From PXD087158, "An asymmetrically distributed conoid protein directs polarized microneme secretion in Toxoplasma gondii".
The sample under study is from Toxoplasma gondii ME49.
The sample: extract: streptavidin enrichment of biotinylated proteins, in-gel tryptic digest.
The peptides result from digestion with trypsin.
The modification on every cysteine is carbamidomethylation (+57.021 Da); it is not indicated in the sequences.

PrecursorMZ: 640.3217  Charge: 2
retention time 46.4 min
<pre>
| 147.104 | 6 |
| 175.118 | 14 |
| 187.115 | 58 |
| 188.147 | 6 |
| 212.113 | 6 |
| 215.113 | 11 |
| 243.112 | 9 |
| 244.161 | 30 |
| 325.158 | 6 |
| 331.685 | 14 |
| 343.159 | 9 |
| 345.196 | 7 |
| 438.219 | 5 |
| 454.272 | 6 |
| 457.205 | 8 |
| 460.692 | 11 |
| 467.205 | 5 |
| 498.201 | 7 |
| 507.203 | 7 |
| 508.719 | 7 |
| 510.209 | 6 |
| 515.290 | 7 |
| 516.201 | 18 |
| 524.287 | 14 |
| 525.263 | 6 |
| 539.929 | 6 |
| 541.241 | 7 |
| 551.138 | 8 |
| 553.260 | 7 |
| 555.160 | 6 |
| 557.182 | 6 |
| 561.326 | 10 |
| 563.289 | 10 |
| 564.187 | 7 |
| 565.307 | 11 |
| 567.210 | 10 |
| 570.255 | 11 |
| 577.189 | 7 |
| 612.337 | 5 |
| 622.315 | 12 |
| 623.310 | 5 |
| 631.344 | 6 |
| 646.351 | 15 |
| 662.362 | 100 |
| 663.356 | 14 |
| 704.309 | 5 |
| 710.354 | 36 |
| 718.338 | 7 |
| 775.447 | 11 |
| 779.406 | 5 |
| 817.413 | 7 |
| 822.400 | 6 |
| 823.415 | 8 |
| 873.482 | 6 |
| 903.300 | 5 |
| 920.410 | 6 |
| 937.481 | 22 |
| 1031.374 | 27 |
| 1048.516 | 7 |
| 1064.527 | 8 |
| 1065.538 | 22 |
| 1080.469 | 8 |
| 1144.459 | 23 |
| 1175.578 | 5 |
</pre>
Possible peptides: {"DVQNIFM[Oxidation]ATPK": 0.99}
PTMs: oxidation on M7
Theoretical neutral mass: 1278.6278 Da
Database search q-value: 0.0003
Organism: Toxoplasma gondii
Observed mass: 1278.629 Da
Order not shown by the fragments: D1-V2, M7-K11
Labelled peaks: [(343.159, "b3"), (457.205, "b4"), (553.260, "b5-NH3"), (563.289, "y5"), (646.351, "y6-CH4SO"), (710.354, "y6"), (873.482, "y8-CH4SO"), (937.481, "y8"), (1048.516, "y9-NH3"), (1065.538, "y9")]